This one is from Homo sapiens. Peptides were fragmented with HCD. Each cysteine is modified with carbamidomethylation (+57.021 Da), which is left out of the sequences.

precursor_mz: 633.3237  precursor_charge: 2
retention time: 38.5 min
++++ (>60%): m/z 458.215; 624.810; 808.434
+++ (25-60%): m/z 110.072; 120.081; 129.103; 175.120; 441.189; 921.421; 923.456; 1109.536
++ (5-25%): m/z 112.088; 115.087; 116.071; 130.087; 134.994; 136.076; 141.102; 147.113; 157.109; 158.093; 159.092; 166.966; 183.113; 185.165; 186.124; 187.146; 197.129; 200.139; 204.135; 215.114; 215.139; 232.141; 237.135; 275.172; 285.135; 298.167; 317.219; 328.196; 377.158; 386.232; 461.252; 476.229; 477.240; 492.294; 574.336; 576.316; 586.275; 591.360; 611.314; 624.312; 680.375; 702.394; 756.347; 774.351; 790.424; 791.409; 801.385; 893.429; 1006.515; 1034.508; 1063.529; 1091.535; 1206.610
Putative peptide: RWDQSTFIGR, 0.50 or RWDQSTFLGR, 0.50
The sequence fits with Ile and with Leu.
Peak labels for the leading candidate:
* 175.120 = y1
* 232.141 = y2
* 492.294 = y4
* 680.375 = y6
* 808.434 = y7
* 923.456 = y8
* 1109.536 = y9
* 458.215 = b3
* 586.275 = b4
* 774.351 = b6
* 921.421 = b7
* 1034.508 = b8
* 1091.535 = b9
* 157.109 = y1-H2O
* 158.093 = y1-NH3
* 215.114 = y2-NH3
* 328.196 = y3-NH3
* 576.316 = y5-NH3
* 790.424 = y7-H2O
* 791.409 = y7-NH3
* 441.189 = b3-NH3
* 756.347 = b6-H2O
* 893.429 = a7
* 1006.515 = a8
* 1063.529 = a9
* 624.312 = prec-H2O^2
* 624.810 = prec-NH3^2
* 112.088 = imm R-NH3
* 120.081 = imm F
* 159.092 = imm W